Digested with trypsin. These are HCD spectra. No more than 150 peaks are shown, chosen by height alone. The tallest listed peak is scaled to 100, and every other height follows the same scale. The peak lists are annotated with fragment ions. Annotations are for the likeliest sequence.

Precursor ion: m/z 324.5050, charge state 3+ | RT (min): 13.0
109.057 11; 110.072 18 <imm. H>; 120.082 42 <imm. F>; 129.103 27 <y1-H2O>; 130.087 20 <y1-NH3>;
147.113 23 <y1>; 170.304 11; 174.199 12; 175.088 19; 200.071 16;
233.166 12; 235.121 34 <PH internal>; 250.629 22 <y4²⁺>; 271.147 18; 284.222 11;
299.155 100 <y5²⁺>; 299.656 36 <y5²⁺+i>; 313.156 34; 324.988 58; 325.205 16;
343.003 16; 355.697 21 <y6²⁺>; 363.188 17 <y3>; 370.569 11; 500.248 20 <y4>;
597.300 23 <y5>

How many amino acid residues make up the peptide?
It has 8 residues.

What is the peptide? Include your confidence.
1. NFLPHSEK 99%